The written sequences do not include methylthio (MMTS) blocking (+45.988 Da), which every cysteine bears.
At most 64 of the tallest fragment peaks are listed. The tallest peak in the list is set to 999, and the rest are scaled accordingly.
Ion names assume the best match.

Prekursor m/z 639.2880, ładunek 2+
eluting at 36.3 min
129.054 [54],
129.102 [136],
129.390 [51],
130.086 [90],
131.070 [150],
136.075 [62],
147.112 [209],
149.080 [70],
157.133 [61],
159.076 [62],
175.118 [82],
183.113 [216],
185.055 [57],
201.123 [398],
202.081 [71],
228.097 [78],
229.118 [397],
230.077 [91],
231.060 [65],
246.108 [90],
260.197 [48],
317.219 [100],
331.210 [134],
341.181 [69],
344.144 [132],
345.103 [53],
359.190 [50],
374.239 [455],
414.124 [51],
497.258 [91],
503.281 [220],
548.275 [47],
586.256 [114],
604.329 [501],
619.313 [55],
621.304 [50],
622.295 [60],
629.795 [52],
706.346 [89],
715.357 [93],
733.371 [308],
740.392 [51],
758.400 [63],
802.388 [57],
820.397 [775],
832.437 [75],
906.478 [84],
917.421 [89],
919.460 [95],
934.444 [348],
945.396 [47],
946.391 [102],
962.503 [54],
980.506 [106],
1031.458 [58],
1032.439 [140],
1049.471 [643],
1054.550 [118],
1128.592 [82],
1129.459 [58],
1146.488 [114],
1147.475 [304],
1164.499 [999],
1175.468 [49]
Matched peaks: 147.112 y1; 260.197 y2; 317.219 y3; 374.239 y4; 503.281 y5; 604.329 y6; 733.371 y7; 820.397 y8; 934.444 y9; 1049.471 y10; 1164.499 y11; 229.118 b2; 344.144 b3; 129.102 y1-H2O; 130.086 y1-NH3; 715.357 y7-H2O; 802.388 y8-H2O; 917.421 y9-NH3; 1031.458 y10-H2O; 1032.439 y10-NH3; 1146.488 y11-H2O; 1147.475 y11-NH3; 201.123 a2; 202.081 int NS; 230.077 int DN; 231.060 int DD; 345.103 int DDN
Sequences that fit:
1) IDDNSETEGGLK (fairly high)
Modifications: none; Formula: C51H84N14O24; Calculated mass: 1276.5783 Da; Precursor error: -13.2 ppm; Share of listed intensity explained: 71%; Bond coverage: 11 of 11

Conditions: Sample species: Marchantia polymorpha. The digestion used trypsin. Spectra were recorded on Orbitrap Exploris 480 using HCD fragmentation.